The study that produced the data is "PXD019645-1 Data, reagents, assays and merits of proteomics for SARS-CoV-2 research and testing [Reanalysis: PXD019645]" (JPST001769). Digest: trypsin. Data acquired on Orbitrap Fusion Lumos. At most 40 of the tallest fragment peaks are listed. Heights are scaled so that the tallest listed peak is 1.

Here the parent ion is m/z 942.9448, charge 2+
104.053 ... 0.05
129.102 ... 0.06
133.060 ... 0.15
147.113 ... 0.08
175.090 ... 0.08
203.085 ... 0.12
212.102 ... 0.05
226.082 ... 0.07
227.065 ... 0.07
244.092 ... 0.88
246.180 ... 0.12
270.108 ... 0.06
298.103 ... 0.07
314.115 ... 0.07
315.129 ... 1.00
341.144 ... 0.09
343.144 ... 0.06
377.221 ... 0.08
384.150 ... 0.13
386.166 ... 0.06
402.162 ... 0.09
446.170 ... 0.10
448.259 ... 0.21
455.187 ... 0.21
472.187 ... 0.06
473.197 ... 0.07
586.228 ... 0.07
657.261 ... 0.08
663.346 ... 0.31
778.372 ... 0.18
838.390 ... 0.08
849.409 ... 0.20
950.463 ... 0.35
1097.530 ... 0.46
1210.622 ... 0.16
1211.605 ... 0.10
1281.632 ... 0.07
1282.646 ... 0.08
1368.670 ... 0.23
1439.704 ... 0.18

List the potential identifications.
1. DQAMASALFTADSQAMVK [99%]

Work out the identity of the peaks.
104.053  immonium M
129.102  y1-H2O+
147.113  y1+
175.090  AM-CO internal
203.085  AM internal
226.082  b2-H2O+
227.065  b2-NH3+
244.092  b2+
246.180  y2+
298.103  b3-NH3+
315.129  b3+
377.221  y3+
402.162  ADSQ internal
446.170  b4+
448.259  y4+
586.228  b6-H2O+
657.261  b7-H2O+
663.346  y6+
778.372  y7+
849.409  y8+
950.463  y9+
1097.530  y10+
1210.622  y11+
1281.632  y12+
1282.646  y12+ isotope
1368.670  y13+
1439.704  y14+

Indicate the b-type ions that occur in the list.
b2, b3 and b4.

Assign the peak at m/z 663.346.
That peak, m/z 663.346, is y6+: the last 6 residues (SQAMVK), charge 1+.